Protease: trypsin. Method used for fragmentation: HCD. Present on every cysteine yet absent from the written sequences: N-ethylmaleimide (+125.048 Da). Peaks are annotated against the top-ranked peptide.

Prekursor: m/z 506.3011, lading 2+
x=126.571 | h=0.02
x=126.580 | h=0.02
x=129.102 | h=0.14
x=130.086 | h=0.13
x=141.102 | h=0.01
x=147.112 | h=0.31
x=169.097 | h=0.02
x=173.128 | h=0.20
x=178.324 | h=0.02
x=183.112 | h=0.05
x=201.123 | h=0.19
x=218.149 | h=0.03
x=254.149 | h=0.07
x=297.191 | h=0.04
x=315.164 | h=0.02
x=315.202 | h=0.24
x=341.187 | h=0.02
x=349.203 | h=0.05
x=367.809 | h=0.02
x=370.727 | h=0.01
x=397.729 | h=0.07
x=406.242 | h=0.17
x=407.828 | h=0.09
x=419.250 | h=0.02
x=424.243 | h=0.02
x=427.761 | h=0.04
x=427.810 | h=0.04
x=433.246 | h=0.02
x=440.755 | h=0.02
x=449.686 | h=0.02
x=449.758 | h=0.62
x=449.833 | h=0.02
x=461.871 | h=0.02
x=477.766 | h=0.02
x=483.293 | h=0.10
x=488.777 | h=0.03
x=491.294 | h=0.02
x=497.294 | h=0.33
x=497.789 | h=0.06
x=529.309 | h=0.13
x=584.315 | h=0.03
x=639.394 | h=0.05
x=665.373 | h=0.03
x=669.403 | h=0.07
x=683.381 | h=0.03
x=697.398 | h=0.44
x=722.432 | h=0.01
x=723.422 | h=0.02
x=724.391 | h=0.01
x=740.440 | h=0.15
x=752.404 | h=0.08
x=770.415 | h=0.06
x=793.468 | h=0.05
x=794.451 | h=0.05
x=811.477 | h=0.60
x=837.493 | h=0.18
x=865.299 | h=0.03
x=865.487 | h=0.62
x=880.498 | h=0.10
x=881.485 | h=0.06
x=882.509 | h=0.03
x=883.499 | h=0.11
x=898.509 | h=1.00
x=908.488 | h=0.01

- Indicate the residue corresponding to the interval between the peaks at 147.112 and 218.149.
  Between the peaks lies a gap of 71.037, matching alanine (A), for which the residue mass is 71.037.

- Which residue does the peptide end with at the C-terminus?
  It is lysine (K).

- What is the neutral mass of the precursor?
  1010.588 Da, obtained as 2 × (m/z − 1.00728).

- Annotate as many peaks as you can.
    129.102 y1-H2O
  130.086 y1-NH3
  141.102 internal PA-CO
  147.112 y1
  169.097 internal PA
  173.128 a2
  183.112 b2-H2O
  201.123 b2
  218.149 y2
  254.149 b3-H2O
  297.191 y3-H2O
  315.202 y3
  349.203 b7(2+)
  370.727 y7(2+)
  397.729 b8(2+)
  406.242 y8(2+)
  424.243 b9-H2O(2+)
  433.246 b9(2+)
  440.755 y9-H2O(2+)
  449.758 y9(2+)
  483.293 y5
  497.294 prec-H2O(2+)
  497.789 prec-NH3(2+)
  529.309 b5
  639.394 y6
  669.403 a7
  697.398 b7
  722.432 y7-H2O
  740.440 y7
  793.468 y8-H2O
  794.451 b8
  811.477 y8
  837.493 a9
  865.487 b9
  880.498 y9-H2O
  881.485 y9-NH3
  898.509 y9

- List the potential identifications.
  ISATRPAPAK 99%

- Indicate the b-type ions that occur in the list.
  b2, b5, b7, b8 and b9.

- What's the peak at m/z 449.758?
  The peak at m/z 449.758 is assigned to y9(2+), which represents the last 9 residues (SATRPAPAK), charge 2+.

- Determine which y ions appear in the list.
  y1, y2, y3, y5, y6, y7, y8 and y9.